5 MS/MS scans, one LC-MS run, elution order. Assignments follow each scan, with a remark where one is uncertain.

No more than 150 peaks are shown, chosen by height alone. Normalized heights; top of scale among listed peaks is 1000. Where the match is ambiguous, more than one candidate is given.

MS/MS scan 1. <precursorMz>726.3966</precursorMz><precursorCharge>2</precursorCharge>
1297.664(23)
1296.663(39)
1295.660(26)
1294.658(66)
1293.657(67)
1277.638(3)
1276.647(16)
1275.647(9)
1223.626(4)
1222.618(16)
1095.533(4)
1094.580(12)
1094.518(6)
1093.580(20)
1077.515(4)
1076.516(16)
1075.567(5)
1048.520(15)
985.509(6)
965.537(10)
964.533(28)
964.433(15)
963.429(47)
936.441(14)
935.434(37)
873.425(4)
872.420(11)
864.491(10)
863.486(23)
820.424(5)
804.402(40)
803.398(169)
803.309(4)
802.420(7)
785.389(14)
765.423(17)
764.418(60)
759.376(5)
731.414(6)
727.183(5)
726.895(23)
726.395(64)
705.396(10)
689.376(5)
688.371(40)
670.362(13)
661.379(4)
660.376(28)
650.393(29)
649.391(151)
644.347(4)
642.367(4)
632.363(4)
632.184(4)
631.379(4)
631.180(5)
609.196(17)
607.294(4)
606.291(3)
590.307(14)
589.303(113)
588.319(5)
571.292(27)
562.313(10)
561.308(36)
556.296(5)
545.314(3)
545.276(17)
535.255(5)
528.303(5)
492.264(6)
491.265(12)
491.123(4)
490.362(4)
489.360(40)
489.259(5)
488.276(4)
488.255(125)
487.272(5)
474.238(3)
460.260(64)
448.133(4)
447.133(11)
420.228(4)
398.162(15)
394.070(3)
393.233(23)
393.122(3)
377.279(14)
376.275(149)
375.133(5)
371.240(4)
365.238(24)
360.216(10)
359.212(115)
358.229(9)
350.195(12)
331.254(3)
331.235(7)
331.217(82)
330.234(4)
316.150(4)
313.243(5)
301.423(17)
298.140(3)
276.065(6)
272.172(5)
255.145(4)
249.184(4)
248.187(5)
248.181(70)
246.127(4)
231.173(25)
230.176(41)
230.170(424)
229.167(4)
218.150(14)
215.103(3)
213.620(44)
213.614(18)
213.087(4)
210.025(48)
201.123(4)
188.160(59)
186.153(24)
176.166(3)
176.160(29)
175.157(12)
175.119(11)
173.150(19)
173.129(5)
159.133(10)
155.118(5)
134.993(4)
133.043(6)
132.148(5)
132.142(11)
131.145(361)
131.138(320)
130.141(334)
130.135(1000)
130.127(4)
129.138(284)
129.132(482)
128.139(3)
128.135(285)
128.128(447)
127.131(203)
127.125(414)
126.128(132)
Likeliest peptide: (+229.16)-Q(+0.98)ETVDC(+57.02)LK(+229.16)
Posterior probability: 99%
Chemical formula: C56[13C]8H108N12[15N]2O21S
Error: +3.0 ppm
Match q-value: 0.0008
Interpreted peaks: reporter (130.135), reporter (129.132), reporter (128.128), tag ion (230.170), reporter (127.125), reporter (131.145), reporter (130.141), reporter (131.138), reporter (128.135), reporter (129.138), reporter (127.131), b5 (803.398), y3 (649.391), y1 (376.275), reporter (126.128), b2 (488.255), b1 (359.212), b3 (589.303), a1 (331.217), a2 (460.260), precursor(2+) (726.395), y4 (764.418), b6 (963.429), y2 (489.360), b5 13C (804.402), b4 (688.371), a6 (935.434), a3 (561.308), y3 13C (650.393), a4 (660.376), y6 (964.533), b3-H2O (571.292), tag ion 13C (231.173), y5 (863.486), precursor(2+) 13C (726.895), y7 (1093.580), y4 13C (765.423), b7 (1076.516), a7 (1048.520), b6 13C (964.433), y1 13C (377.279), b3 13C (590.307), a6 13C (936.441), b5-H2O (785.389), b4-H2O (670.362), y7 13C (1094.580), reporter 13C (132.142), y6 13C (965.537), b1 13C (360.216), y5 13C (864.491), a3 13C (562.313), int. DC(+57.02) (276.065), imm(C(cam)) (133.043), int. TV-CO (173.129), b2 13C (489.259), reporter 13C (132.148), b4 13C (689.376), y7-H2O (1075.567), int. VDC(+57.02) (375.133), a4 13C (661.379), int. TVD (316.150), reporter (130.127), y3-H2O (631.379), y3-NH3 (632.363), b7 13C (1077.515), y2 13C (490.362), int. TV (201.123), int. TVD-H2O (298.140), int. VD (215.103), reporter (128.139)

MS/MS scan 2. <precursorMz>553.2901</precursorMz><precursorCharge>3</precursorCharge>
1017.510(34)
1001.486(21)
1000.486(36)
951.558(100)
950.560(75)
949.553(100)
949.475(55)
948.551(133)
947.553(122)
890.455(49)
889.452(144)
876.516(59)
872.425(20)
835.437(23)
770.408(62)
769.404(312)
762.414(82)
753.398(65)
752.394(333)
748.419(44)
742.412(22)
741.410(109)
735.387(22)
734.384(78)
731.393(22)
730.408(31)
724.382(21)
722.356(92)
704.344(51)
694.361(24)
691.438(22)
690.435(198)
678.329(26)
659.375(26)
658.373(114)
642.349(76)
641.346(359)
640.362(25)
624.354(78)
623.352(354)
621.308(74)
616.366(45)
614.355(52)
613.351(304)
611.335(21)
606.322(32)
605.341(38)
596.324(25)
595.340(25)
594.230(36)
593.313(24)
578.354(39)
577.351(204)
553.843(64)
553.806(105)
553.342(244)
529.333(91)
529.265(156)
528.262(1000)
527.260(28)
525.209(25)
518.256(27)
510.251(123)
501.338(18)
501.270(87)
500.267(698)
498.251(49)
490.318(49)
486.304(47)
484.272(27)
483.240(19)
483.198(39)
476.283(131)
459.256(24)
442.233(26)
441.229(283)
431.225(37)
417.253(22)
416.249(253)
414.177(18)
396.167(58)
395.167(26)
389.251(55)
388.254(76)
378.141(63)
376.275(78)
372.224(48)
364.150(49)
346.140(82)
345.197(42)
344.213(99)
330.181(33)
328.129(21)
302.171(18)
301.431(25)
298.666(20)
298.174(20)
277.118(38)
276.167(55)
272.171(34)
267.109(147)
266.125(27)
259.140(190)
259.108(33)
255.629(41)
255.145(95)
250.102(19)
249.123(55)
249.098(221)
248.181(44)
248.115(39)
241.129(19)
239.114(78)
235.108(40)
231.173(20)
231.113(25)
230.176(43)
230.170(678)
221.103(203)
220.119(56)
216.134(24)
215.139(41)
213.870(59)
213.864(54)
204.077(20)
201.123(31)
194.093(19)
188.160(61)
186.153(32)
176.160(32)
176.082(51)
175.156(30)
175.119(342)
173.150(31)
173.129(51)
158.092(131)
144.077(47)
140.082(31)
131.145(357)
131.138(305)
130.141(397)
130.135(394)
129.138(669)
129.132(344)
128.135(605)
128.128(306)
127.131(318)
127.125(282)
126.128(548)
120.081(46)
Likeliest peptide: (+229.16)-D(-18.01)NSIQHEFSLTR
Posterior probability: 50%
Other contenders: (+229.16)-DNS(-18.01)IQHEFSLTR - 5%
Localization is not certain.
Interpreted peaks for the leading candidate: b3 (528.262), a3 (500.267), tag ion (230.170), reporter (129.138), reporter (128.135), reporter (126.128), reporter (130.141), reporter (130.135), b4 (641.346), reporter (131.145), y5 (623.352), reporter (129.132), y1 (175.119), y6 (752.394), reporter (127.131), b5 (769.404), reporter (128.128), reporter (131.138), a4 (613.351), b2 (441.229), reporter (127.125), int. HE-H2O (249.098), y2-NH3 (259.140), b3 13C (529.265), int. HE (267.109), y7 (889.452), y4 (476.283), y1-NH3 (158.092), b3-H2O (510.251), a5 (741.410), a3 13C (501.270), int. EFS-H2O (346.140), y6-H2O (734.384), y5 13C (624.354), int. HE-CO (239.114), b4 13C (642.349), y6 13C (753.398), b5 13C (770.408), int. HEF-H2O (396.167), y2 (276.167), y3 (389.251), int. EF-CO (249.123), a4 13C (614.355), int. SI-CO (173.129), y7 13C (890.455), int. EFS (364.150), y3-NH3 (372.224), imm(F) (120.081), int. LT (215.139), int. FS (235.108), y5-H2O (605.341), int. EF (277.118), y8-NH3 (1000.486), y8 (1017.510), int. EF-H2O (259.108), y5-NH3 (606.322), int. SI (201.123), b7(2+) (518.256), int. QH (266.125), int. QHE (395.167), b2 13C (442.233), y4-NH3 (459.256), y6-H2O 13C (735.387), a5 13C (742.412), y8-NH3 13C (1001.486), y7-NH3 (872.425), tag ion 13C (231.173), int. HE-H2O 13C (250.102), int. SLT (302.171), int. HEF (414.177)

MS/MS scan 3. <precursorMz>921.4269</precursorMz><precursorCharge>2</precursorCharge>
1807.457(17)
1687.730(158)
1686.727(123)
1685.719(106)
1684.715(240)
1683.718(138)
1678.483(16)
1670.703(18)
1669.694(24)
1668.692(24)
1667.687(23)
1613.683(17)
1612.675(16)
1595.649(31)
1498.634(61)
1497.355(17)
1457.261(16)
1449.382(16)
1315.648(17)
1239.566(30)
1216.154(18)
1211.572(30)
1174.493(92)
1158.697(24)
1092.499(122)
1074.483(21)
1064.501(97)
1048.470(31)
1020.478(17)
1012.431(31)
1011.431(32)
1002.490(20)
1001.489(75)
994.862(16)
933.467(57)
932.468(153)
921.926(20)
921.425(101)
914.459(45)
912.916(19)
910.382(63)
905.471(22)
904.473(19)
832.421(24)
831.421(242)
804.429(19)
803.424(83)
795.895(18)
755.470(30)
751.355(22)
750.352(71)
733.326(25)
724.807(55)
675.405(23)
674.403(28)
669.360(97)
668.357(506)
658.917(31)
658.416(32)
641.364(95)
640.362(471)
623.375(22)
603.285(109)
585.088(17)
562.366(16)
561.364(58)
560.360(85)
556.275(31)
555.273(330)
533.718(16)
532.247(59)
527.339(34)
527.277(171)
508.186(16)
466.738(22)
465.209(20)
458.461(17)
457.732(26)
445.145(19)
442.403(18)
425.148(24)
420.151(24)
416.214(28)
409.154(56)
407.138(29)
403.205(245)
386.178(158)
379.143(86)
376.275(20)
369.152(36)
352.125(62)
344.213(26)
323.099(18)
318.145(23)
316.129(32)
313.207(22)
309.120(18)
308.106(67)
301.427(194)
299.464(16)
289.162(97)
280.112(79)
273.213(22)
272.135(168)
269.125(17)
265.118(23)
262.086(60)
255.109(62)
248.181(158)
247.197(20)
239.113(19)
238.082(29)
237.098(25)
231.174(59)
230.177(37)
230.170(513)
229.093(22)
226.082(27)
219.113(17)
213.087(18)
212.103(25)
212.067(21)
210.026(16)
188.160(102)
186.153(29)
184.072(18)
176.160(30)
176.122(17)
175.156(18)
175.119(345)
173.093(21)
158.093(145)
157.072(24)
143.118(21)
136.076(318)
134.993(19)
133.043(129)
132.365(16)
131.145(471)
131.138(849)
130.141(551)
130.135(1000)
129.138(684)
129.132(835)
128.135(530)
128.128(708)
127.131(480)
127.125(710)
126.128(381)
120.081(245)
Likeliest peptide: (+229.16)-ND(-18.01)GGIYTC(+57.02)FAENNR
Posterior probability: 85%
Chemical formula: C75[13C]4H117N22[15N]O26S
Error: +1.5 ppm
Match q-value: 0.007
Taxon: Mus musculus
Interpreted peaks: reporter (130.135), reporter (131.138), reporter (129.132), reporter (127.125), reporter (128.128), reporter (129.138), reporter (130.141), reporter (128.135), tag ion (230.170), b5 (668.357), reporter (127.131), reporter (131.145), a5 (640.362), reporter (126.128), y1 (175.119), b4 (555.273), imm(Y) (136.076), imm(F) (120.081), y3 (403.205), b6 (831.421), a4 (527.277), y2-NH3 (272.135), y3-NH3 (386.178), b7 (932.468), y1-NH3 (158.093), imm(C(cam)) (133.043), b8 (1092.499), y5 (603.285), precursor(2+) (921.425), y2 (289.162), a8 (1064.501), b5 13C (669.360), a5 13C (641.364), y9 (1174.493), int. C(+57.02)FA (379.143), a6 (803.424), int. C(+57.02)F-CO (280.112), y6 (750.352), int. C(+57.02)F (308.106), y7 (910.382), y13 (1498.634), int. TC(+57.02) (262.086), y4 (532.247), tag ion 13C (231.174), b7 13C (933.467), int. TC(+57.02)F (409.154), b7-H2O (914.459), y8 (1011.431), b4 13C (556.275), y8 13C (1012.431), a9 (1211.572), b9 (1239.566), int. YTC(+57.02)-H2O (407.138), b1 (344.213), y6-NH3 (733.326), b6 13C (832.421), int. YTC(+57.02) (425.148), int. YT (265.118), int. NN (229.093), y6 13C (751.355), a7 13C (905.471), int. D(-18.01)GG (212.067), b8-H2O (1074.483), precursor(2+) 13C (921.926), a7 (904.473), a6 13C (804.429), precursor-NH3(2+) (912.916), y1 13C (176.122), int. FA (219.113), int. C(+57.02)FAE (508.186)

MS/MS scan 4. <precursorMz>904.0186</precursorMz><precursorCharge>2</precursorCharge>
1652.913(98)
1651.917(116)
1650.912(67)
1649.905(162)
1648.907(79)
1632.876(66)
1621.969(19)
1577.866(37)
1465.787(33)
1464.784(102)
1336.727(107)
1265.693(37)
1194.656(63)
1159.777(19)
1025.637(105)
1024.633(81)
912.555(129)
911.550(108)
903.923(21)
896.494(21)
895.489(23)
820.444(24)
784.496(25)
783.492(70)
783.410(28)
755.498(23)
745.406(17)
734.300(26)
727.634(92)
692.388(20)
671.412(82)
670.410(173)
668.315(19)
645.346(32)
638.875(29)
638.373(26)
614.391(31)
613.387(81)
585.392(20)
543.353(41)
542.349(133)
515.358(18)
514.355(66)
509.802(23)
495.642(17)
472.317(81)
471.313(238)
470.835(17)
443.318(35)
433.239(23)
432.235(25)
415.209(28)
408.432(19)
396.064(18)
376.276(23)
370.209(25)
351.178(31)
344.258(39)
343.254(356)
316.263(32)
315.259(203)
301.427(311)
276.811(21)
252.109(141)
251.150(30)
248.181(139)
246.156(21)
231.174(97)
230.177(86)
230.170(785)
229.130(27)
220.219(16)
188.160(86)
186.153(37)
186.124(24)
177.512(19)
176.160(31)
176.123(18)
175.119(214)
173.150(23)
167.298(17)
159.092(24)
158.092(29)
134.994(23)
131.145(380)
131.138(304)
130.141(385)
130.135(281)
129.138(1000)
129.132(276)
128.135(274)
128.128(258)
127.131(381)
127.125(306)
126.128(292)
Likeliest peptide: (+229.16)-LQAAGIQ(+0.98)LHNVWAR
Posterior probability: 60%
Other contenders: (+229.16)-LQAAGIQLHNVWAR via the M+1 peak - 20%; (+229.16)-LQAAGIQLHN(+0.98)VWAR - 5%
Interpreted peaks for the leading candidate: reporter (129.138), tag ion (230.170), reporter (130.141), reporter (127.131), reporter (131.145), b1 (343.254), reporter (127.125), reporter (131.138), reporter (126.128), reporter (130.135), reporter (129.132), reporter (128.135), reporter (128.128), b2 (471.313), y1 (175.119), a1 (315.259), b5 (670.410), int. HN (252.109), b3 (542.349), y12 (1336.727), y13 (1464.784), tag ion 13C (231.174), b5 13C (671.412), b4 (613.387), b2 13C (472.317), b6 (783.492), a3 (514.355), b3 13C (543.353), b1 13C (344.258), a2 (443.318), y13 13C (1465.787), a1 13C (316.263), y5 (645.346), b4 13C (614.391), int. HNV (351.178), int. LH (251.150), y1-NH3 (158.092), y3-NH3 (415.209), y2-NH3 (229.130), y3 (432.235), b6 13C (784.496), imm(W) (159.092), a6 (755.498), y7 (895.489), y2 (246.156), y7 13C (896.494), a4 (585.392), a3 13C (515.358), y1 13C (176.123)

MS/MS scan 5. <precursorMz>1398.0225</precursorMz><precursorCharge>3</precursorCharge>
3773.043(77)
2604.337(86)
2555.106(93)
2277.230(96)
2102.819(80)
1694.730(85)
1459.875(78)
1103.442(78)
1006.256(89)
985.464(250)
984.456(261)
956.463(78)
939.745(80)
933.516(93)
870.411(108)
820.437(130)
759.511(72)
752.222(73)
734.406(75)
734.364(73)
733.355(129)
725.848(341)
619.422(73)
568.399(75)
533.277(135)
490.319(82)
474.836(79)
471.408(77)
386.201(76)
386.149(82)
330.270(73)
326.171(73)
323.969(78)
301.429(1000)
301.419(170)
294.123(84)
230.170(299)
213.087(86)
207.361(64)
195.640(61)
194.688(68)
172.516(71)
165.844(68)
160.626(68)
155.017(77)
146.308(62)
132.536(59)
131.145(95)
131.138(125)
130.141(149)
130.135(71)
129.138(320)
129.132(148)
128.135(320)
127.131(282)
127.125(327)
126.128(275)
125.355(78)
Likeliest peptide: (+229.16)-STDAEHNPC(+57.02)GAIVTGYSDQQPDIISNGSILSNENK(+229.16) via the M+2 peak
Posterior probability: 50%
Other contenders: (+229.16)-STDAEHNPC(+57.02)GAIVTGYSDQQPDIISN(+0.98)GSILSNENK(+229.16) via the M+1 peak - 5%
Deamidation and a 13C precursor both add about 1 Da.
Interpreted peaks for the leading candidate: reporter (127.125), reporter (128.135), reporter (129.138), tag ion (230.170), reporter (127.131), reporter (126.128), b7 (984.456), b7 13C (985.464), reporter (130.141), reporter (129.132), b3 (533.277), y5 (820.437), b5 (733.355), reporter (131.138), b6 (870.411), reporter (131.145), y6 (933.516), b22-H2O (2555.106), y2 (490.319), a7 (956.463), b5 13C (734.364), reporter (130.135)

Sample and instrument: Sample: Mus musculus. Experimental condition: run type: fraction series; material: hippocampus; time: 12 months of age; extract: RIPA-insoluble fraction (8 M urea, 2% SDS); tmt mix: wild type and N40K transgenic; fraction: 32. Proteins were proteolysed with trypsin. Spectra from Q Exactive HF, fragmentation method HCD.